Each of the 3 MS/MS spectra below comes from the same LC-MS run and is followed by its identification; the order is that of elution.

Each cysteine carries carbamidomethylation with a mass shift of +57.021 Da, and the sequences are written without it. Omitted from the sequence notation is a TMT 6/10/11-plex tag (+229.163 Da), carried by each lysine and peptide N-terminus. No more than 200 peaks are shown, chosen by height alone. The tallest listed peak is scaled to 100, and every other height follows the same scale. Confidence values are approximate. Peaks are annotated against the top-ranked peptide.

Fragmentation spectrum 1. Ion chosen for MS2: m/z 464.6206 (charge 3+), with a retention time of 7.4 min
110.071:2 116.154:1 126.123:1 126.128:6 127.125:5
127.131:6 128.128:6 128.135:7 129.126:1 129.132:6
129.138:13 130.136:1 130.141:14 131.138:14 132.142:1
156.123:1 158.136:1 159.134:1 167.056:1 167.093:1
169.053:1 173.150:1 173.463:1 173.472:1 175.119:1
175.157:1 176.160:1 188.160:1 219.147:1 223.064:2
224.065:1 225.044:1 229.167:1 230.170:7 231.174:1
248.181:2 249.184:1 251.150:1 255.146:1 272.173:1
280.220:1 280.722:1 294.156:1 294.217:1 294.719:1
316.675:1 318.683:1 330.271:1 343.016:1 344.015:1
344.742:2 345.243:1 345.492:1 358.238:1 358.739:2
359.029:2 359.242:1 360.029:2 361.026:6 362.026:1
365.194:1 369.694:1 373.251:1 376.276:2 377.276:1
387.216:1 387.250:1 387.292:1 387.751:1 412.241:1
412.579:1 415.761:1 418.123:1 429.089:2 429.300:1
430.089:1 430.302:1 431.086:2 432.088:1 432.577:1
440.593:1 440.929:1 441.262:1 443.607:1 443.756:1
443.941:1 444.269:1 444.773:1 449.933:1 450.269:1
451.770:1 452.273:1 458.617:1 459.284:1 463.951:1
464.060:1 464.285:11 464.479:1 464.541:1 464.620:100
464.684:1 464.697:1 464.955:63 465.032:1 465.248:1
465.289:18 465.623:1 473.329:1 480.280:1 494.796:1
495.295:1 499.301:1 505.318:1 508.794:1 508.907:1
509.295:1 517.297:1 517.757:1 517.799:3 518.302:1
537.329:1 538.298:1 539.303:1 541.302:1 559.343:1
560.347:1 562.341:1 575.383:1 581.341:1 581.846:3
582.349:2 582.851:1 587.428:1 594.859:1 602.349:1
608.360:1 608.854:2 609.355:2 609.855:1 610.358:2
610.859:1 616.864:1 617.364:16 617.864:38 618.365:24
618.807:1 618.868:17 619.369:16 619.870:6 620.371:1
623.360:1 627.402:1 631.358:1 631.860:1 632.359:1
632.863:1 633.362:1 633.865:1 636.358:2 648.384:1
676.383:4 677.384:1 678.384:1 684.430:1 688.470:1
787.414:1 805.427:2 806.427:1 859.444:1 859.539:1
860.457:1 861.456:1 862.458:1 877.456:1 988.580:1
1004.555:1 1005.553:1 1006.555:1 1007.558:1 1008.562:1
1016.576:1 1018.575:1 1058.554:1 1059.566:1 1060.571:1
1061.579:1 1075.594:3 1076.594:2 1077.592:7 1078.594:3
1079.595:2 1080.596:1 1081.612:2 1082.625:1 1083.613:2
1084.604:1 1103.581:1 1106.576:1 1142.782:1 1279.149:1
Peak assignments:
mz,ion
126.123,reporter
126.128,reporter
127.125,reporter
127.131,reporter
128.128,reporter
128.135,reporter
129.126,reporter
129.132,reporter
129.138,reporter
130.136,reporter
130.141,reporter
131.138,reporter
132.142,reporter iso1
230.170,intact tag
231.174,intact tag iso1
294.217,b1++
294.719,b1++ iso1
358.739,b2++
359.242,b2++ iso1
376.276,y1+
377.276,y1+ iso1
387.250,b3++
387.751,b3++ iso1
415.761,b4++
444.269,b5++
444.773,b5++ iso1
458.617,p-H2O+++
464.620,p+++
464.955,p+++ iso1
465.289,p+++ iso2
465.623,p+++ iso3
505.318,y2+
508.794,b6++
509.295,b6++ iso1
562.341,y3+
587.428,b1+
676.383,y5+
677.384,y5+ iso1
678.384,y5+ iso2
688.470,a2+
787.414,y6-H2O+
805.427,y6+
806.427,y6+ iso1
988.580,a6+
1016.576,b6+
Candidate sequences:
1) KEGGGEK (0.90)
Elemental formula: C52[13C]12H109N12[15N]3O18
Explained intensity: 54%
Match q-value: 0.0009
Taxon: Chaetomium thermophilum
Precursor neutral mass: 1390.840 Da
Order taken from the database: none

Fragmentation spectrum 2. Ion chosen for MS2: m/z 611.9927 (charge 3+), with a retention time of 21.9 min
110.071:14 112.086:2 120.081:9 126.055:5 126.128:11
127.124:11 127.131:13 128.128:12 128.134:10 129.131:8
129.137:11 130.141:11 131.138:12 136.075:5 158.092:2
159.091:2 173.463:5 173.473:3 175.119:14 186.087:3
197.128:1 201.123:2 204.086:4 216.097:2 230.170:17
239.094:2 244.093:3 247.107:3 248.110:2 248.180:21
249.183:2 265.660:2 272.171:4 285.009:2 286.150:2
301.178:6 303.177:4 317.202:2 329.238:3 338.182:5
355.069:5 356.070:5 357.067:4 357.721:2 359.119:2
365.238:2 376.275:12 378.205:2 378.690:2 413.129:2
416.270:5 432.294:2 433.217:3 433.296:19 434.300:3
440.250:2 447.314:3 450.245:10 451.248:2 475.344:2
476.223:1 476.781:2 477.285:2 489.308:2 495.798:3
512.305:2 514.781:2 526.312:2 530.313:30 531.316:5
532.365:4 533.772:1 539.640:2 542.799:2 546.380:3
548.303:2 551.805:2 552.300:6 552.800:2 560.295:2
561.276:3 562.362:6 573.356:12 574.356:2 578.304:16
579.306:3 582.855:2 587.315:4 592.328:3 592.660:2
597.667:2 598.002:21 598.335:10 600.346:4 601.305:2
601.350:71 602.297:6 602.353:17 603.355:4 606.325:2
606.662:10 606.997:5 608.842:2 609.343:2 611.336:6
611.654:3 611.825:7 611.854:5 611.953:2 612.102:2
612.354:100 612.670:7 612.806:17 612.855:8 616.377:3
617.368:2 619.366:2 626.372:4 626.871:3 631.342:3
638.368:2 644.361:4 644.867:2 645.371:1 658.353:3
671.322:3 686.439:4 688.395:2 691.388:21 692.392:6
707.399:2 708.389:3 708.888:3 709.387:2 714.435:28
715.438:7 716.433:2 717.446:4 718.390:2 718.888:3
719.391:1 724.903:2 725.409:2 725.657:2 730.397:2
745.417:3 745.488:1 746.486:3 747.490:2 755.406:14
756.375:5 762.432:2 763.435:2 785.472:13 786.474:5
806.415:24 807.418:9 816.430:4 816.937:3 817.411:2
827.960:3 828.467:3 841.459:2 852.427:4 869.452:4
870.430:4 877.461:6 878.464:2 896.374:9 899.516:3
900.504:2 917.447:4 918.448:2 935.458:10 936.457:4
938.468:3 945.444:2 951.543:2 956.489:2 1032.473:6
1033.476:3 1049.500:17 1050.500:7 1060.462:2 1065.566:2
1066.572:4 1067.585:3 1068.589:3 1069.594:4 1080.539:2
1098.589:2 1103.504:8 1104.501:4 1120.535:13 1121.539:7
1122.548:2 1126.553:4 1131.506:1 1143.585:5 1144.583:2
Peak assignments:
mz,ion
112.086,immonium R-NH3
120.081,immonium F
126.128,reporter
127.124,reporter
127.131,reporter
128.128,reporter
128.134,reporter
129.131,reporter
129.137,reporter
130.141,reporter
131.138,reporter
158.092,y1-NH3+
175.119,y1+
186.087,internal NA
216.097,internal NE-CO
230.170,intact tag
244.093,internal NE
286.150,y2-NH3+
303.177,y2+
317.202,b1+
359.119,internal NED
416.270,b2+
433.217,y3-NH3+
450.245,y3+
451.248,y3+ iso1
512.305,b3-H2O+
530.313,b3+
531.316,b3+ iso1
560.295,y4-H2O+
561.276,y4-NH3+
573.356,a4+
574.356,a4+ iso1
578.304,y4+
579.306,y4+ iso1
601.350,b4+
602.353,b4+ iso1
603.355,b4+ iso2
686.439,a5+
691.388,y5+
692.392,y5+ iso1
714.435,b5+
715.438,b5+ iso1
785.472,b6+
786.474,b6+ iso1
806.415,y6+
807.418,y6+ iso1
899.516,b7+
917.447,y7-H2O+
918.448,y7-H2O+ iso1
935.458,y7+
936.457,y7+ iso1
1032.473,y8-NH3+
1033.476,y8-NH3+ iso1
1049.500,y8+
1050.500,y8+ iso1
1103.504,y9-NH3+
1104.501,y9-NH3+ iso1
1120.535,y9+
1121.539,y9+ iso1
1122.548,y9+ iso2
1126.553,b9-NH3+
1143.585,b9+
1144.583,b9+ iso1
Candidate sequences:
1) SVNALANEDIQFQR (0.98)
Elemental formula: C76[13C]4H129N22[15N]O26
Explained intensity: 48%
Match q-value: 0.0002
Taxon: Chaetomium thermophilum
Precursor neutral mass: 1832.956 Da
Order taken from the database: none

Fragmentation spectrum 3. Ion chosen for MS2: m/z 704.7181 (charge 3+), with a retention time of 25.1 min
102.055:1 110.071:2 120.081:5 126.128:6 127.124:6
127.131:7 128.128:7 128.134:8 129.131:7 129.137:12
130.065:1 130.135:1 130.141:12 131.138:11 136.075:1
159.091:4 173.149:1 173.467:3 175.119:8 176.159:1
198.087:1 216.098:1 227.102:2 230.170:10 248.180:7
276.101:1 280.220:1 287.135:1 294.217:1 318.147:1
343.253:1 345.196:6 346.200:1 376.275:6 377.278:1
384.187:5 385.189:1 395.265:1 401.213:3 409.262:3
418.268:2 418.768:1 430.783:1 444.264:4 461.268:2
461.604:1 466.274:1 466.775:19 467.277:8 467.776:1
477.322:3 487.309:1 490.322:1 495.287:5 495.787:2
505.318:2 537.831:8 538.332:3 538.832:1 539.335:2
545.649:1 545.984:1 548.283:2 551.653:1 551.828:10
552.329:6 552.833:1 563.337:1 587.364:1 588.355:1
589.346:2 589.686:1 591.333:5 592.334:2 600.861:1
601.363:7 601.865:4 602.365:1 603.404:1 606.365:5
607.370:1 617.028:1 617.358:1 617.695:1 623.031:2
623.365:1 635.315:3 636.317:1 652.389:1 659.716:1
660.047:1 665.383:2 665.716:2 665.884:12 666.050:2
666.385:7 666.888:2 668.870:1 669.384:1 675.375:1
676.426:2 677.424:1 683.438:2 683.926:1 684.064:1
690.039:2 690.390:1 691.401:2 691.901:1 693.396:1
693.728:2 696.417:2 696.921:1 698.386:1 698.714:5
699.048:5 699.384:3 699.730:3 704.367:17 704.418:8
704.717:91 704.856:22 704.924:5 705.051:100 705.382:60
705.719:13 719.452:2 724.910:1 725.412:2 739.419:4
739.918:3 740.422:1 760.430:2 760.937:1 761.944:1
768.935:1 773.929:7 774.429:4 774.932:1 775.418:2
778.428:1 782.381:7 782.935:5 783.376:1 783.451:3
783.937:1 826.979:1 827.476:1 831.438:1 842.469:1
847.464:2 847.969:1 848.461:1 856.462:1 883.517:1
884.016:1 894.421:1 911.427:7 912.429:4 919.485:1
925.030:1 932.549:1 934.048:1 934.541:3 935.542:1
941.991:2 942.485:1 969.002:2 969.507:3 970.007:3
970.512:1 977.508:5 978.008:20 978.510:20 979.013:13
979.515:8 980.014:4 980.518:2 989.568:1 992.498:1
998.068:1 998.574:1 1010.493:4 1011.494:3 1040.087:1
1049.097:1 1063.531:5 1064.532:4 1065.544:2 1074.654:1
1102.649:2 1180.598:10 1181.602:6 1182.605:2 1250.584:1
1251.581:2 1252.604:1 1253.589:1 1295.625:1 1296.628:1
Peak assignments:
mz,ion
102.055,immonium E
120.081,immonium F
126.128,reporter
127.124,reporter
127.131,reporter
128.128,reporter
128.134,reporter
129.131,reporter
129.137,reporter
130.135,reporter
130.141,reporter
131.138,reporter
175.119,y1+
227.102,internal PE
230.170,intact tag
287.135,y2-NH3+
294.217,b1++
384.187,y3-NH3+
385.189,y3-NH3+ iso1
401.213,y3+
409.262,b3++
466.775,b4++
467.277,b4++ iso1
467.776,b4++ iso2
495.287,b5++
495.787,b5++ iso1
548.283,y4+
551.828,b6++
552.329,b6++ iso1
552.833,b6++ iso2
601.363,b7++
601.865,b7++ iso1
602.365,b7++ iso2
635.315,y5+
636.317,y5+ iso1
665.884,b8++
666.385,b8++ iso1
666.888,b8++ iso2
698.714,p-H2O+++
699.048,p-H2O+++ iso1
699.384,p-H2O+++ iso2
704.717,p+++
705.051,p+++ iso1
705.382,p+++ iso2
705.719,p+++ iso3
739.419,b9++
739.918,b9++ iso1
740.422,b9++ iso2
773.929,b10-H2O++
774.429,b10-H2O++ iso1
774.932,b10-H2O++ iso2
782.381,y6+
782.935,b10++
847.464,b11-H2O++
847.969,b11-H2O++ iso1
856.462,b11++
911.427,y7+
912.429,y7+ iso1
932.549,b4+
969.507,b13++
970.007,b13++ iso1
970.512,b13++ iso2
989.568,b5+
1010.493,y8+
1011.494,y8+ iso1
1074.654,a6+
1102.649,b6+
1180.598,y10+
1181.602,y10+ iso1
1182.605,y10+ iso2
1295.625,y11+
1296.628,y11+ iso1
Candidate sequences:
1) KTEDGLVEFSFPER (0.99)
Elemental formula: C90[13C]8H152N20[15N]2O29
Explained intensity: 64%
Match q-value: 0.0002
Taxon: Chaetomium thermophilum
Precursor neutral mass: 2111.132 Da
Order taken from the database: T2-E3, P12-E13

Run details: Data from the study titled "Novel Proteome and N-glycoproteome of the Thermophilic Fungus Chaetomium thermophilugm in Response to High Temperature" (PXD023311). The sample derives from Thermochaetoides thermophila. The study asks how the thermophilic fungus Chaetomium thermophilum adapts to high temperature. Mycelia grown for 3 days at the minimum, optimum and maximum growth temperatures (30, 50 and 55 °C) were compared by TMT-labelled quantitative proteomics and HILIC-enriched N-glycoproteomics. Sample conditions: strain: CGMCC 3.17990; material: mycelium; medium: CCM medium; time: 3 days growth; temperature: 30, 50 and 55 °C mixed in one TMT set; fraction: 15. The enzyme used for digestion was trypsin. Acquired on Q Exactive Plus with HCD.